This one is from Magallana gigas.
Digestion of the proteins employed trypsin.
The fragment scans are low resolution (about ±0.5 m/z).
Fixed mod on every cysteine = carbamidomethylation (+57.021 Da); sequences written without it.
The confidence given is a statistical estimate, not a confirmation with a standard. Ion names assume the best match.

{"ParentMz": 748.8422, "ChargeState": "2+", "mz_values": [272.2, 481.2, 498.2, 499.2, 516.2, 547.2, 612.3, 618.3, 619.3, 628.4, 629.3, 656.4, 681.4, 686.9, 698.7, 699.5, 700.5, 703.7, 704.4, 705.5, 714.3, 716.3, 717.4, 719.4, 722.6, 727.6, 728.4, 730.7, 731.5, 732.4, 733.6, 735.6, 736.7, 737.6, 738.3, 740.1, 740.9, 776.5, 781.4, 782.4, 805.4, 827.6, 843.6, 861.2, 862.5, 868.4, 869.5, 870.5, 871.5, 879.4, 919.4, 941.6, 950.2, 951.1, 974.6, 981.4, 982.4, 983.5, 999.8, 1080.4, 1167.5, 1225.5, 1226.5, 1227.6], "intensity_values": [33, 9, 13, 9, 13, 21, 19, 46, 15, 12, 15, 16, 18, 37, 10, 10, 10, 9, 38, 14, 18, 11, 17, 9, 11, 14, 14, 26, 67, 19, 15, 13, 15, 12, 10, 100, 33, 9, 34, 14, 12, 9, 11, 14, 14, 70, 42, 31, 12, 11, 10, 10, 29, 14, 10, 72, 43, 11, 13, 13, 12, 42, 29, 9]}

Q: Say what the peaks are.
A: 272.2 = y2, 547.2 = y4, 618.3 = y5, 781.4 = y6, 868.4 = y7, 981.4 = y8, 1080.4 = y9, 1167.5 = y10, 656.4 = y12^2+, 516.2 = b6, 629.3 = b7, 716.3 = b8, 879.4 = b9, 1225.5 = b12, 498.2 = b6-H2O, 612.3 = b7-NH3, 862.5 = b9-NH3, 740.1 = prec-H2O^2+, 619.3 = y5 isotope, 782.4 = y6 isotope, 869.5 = y7 isotope, 982.4 = y8 isotope, 1226.5 = b12 isotope

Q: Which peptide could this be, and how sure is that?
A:
1) NAGSSVISYACDPR (0.99)

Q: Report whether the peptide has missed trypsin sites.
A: No site was missed.

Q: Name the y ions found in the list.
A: y2, y4, y5, y6, y7, y8, y9, y10 and y12.

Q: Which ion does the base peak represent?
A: The signal at m/z 740.1 is annotated prec-H2O^2+: the whole peptide after loss of water.